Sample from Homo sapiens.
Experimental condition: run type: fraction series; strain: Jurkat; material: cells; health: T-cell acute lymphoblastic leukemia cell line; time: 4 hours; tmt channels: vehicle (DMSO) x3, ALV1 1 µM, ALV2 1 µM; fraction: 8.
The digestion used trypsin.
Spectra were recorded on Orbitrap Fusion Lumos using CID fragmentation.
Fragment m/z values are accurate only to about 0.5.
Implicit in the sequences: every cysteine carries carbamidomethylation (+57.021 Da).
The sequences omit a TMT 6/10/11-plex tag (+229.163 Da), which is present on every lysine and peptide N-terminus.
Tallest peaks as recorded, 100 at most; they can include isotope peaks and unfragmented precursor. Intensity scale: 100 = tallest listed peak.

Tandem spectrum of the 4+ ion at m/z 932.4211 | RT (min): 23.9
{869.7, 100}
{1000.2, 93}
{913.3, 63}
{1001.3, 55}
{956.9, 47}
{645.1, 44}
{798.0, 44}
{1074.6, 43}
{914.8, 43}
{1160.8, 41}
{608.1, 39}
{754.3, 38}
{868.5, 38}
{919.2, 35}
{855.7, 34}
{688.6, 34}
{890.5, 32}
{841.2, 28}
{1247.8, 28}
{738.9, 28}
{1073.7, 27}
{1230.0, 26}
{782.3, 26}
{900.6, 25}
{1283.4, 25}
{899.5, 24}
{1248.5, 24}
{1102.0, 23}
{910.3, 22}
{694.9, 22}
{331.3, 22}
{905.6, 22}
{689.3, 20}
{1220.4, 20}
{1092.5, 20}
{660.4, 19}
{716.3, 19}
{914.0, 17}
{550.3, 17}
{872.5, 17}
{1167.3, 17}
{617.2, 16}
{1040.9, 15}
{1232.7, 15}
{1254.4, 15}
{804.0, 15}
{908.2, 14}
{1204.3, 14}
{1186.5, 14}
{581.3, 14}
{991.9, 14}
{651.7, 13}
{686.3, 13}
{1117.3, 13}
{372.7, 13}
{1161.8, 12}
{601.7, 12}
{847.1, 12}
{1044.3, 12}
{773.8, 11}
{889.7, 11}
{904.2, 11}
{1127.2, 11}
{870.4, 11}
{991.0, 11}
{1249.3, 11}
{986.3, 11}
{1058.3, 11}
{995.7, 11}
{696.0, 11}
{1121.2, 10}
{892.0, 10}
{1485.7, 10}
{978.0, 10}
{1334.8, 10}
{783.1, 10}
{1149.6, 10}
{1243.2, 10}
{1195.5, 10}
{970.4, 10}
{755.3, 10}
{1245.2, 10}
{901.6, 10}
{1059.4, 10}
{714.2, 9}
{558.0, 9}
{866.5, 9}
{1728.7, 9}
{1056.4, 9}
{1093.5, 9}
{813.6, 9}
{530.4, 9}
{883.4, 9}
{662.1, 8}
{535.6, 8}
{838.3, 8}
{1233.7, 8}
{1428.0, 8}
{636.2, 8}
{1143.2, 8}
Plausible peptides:
1) TPPSSNSCTASSSSFSSSGSSMSSSQN(+0.98)QHGSSK - 0.80
2) TPPSSNSCTASSSSFSSSGSSMSSSQ(+0.98)NQHGSSK - 0.10
Positional isomers that this scan does not fully resolve.
Source protein: Mediator of RNA polymerase II transcription subunit 1 (MED1, Q15648) | Residues: 1259-1291 | Species: Homo sapiens | Neutral mass: 3725.655 Da
Annotated peaks under the best match: 550.3 [y3 +SSK], 872.5 [y6 +QHG], 754.3 [y12^2], 798.0 [y13^2 +S], 913.3 [y16^2 +SGS], 956.9 [y17^2 +S], 1000.2 [y18^2 +S], 1160.8 [y21^2 +SSF], 1248.5 [y23^2 +SS], 1283.4 [y24^2 +A], 331.3 [b1 +T], 813.6 [b6], 900.6 [b7 +S], 1232.7 [b10 +CTA], 908.2 [b16^2], 1428.0 [b27^2], 901.6 [b7+i], 1233.7 [b10+i]